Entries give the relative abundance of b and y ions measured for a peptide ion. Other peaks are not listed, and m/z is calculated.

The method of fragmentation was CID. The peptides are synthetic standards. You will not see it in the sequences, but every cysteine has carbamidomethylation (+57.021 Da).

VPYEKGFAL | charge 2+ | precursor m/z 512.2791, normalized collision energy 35
197.13	3	b2
203.14	1	y2
268.17	1	y5^2
309.17	1	b5^2
332.69	1	y6^2
350.21	1	y3
360.19	1	b3
407.23	1	y4
411.21	1	b7^2
414.22	5	y7^2
446.73	5	b8^2
462.74	100	y8^2
489.23	3	b4
535.32	2	y5
617.33	1	b5
664.37	4	y6
674.35	1	b6
821.42	2	b7
827.43	15	y7
892.46	3	b8
924.48	5	y8

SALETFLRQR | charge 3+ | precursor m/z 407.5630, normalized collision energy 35
159.08	7	b2
175.12	1	y1
230.14	1	y3^2
272.16	2	b3
303.18	1	y2
360.22	1	y5^2
401.20	8	b4
410.74	1	y6^2
459.28	1	y3
459.76	1	b8^2
475.26	20	y7^2
502.25	1	b5
531.81	100	y8^2
567.32	5	y9^2
572.36	3	y4
649.32	1	b6
719.43	1	y5
762.40	1	b7
820.48	1	y6
918.50	1	b8
949.52	1	y7

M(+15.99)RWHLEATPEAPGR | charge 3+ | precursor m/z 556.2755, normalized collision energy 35
165.10	1	y3^2
175.12	3	y1
200.62	1	y4^2
232.14	1	y2
265.14	1	y5^2
304.14	1	b2
313.67	41	y6^2
314.14	41	b4^2
329.19	4	y3
364.19	4	y7^2
370.69	13	b5^2
399.71	1	y8^2
400.23	17	y4
435.21	35	b6^2
464.23	2	y9^2
470.73	49	b7^2
490.22	2	b3
520.77	3	y10^2
521.25	50	b8^2
529.27	23	y5
589.30	1	y11^2
626.33	100	y6
627.28	47	b4
634.30	8	b10^2
669.82	4	b11^2
682.34	2	y12^2
718.34	1	b12^2
727.37	15	y7
740.37	6	b5
746.85	1	b13^2
760.39	1	y13^2
798.41	14	y8
869.41	4	b6
927.45	11	y9
940.45	3	b7
1040.54	1	y10
1041.49	8	b8
1267.59	1	b10

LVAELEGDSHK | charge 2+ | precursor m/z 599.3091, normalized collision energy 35
213.16	18	b2
272.13	1	y5^2
284.17	10	y2
284.20	10	b3
371.20	13	y3
393.19	6	y7^2
413.24	13	b4
457.71	3	y8^2
486.23	5	y4
493.23	100	y9^2
526.26	11	b10^2
526.32	11	b5
542.77	63	y10^2
543.25	63	y5
655.37	12	b6
672.29	46	y6
712.39	2	b7
785.38	44	y7
827.41	11	b8
914.42	27	y8
914.45	27	b9
985.46	90	y9
1051.51	11	b10
1084.53	2	y10

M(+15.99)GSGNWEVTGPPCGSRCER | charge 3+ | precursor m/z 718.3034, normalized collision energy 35
205.06	1	b2
292.10	3	b3
349.12	1	b4
354.17	1	y5^2
462.69	2	y7^2
463.16	6	b5
464.19	2	y3
511.22	4	y8^2
559.75	30	y9^2
588.26	54	y10^2
620.29	4	y4
638.78	52	y11^2
649.24	7	b6
688.31	57	y12^2
707.33	19	y5
752.84	75	y13^2
764.35	19	y6
778.28	5	b7
845.87	60	y14^2
877.35	10	b8
902.90	25	y15^2
931.41	100	y16^2
974.92	23	y17^2
978.40	7	b9
989.90	5	b18^2
1003.43	28	y18^2
1021.43	3	y8
1035.42	3	b10
1118.48	2	y9
1132.47	1	b11
1175.50	2	y10
1229.53	1	b12
1446.58	1	b14
1861.81	1	y16

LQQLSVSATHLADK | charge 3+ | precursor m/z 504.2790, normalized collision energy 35
147.11	1	y1
167.09	1	y3^2
242.15	15	b2
262.14	1	y2
292.16	1	y5^2
333.18	1	y3
342.69	1	y6^2
370.21	3	b3
378.21	2	y7^2
421.72	6	y8^2
446.26	1	y4
471.26	4	y9^2
483.29	2	b4
514.77	5	y10^2
533.29	1	b10^2
570.32	1	b5
571.31	14	y11^2
583.32	2	y5
625.35	1	b12^2
635.34	100	y12^2
669.39	1	b6
682.86	3	b13^2
684.37	3	y6
755.40	2	y7
756.43	1	b7
827.46	1	b8
842.44	4	y8
928.51	1	b9
941.51	1	y9
1028.54	2	y10
1065.57	1	b10
1141.62	1	y11
1178.65	1	b11

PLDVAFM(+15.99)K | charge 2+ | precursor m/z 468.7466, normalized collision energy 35
147.11	13	y1
211.14	30	b2
294.15	33	y2
306.16	9	y5^2
326.17	22	b3
420.22	17	y7^2
425.24	38	b4
441.22	100	y3
496.28	6	b5
512.25	30	y4
611.32	21	y5
643.34	13	b6
726.35	94	y6
790.38	22	b7
839.43	36	y7

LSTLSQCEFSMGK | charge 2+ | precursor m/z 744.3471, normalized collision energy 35
302.17	3	b3
335.17	9	y3
415.26	6	b4
422.21	24	y4
429.68	1	y7^2
493.71	1	y8^2
502.29	3	b5
537.22	9	y9^2
569.28	18	y5
593.77	4	y10^2
630.35	5	b6
644.29	29	y11^2
687.81	9	y12^2
698.32	13	y6
790.38	2	b7
858.35	43	y7
919.42	4	b8
986.41	34	y8
1066.49	9	b9
1073.44	100	y9
1153.52	4	b10
1186.52	16	y10
1284.56	8	b11
1287.57	6	y11
1341.58	3	b12
1374.60	1	y12

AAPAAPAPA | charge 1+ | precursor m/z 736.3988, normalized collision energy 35
240.13	9	b3
258.14	1	y3
311.17	17	b4
355.20	46	y4
382.21	44	b5
426.23	14	y5
479.26	14	b6
497.27	9	y6
550.30	100	b7
594.32	3	y7
647.35	11	b8
665.36	2	y8

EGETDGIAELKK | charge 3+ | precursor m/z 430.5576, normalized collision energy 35
138.11	1	y2^2
147.11	1	y1
187.07	1	b2
194.65	1	y3^2
259.17	2	y4^2
275.21	1	y2
294.69	15	y5^2
316.11	1	b3
351.23	2	y6^2
388.29	1	y3
417.16	1	b4
437.26	53	y8^2
487.78	100	y9^2
517.33	1	y4
532.19	1	b5
552.30	11	y10^2
572.28	1	b11^2
580.81	1	y11^2
588.37	3	y5
589.21	1	b6
701.46	1	y6
702.29	1	b7
758.48	1	y7
773.33	1	b8
873.50	1	y8
902.37	1	b9
1015.46	1	b10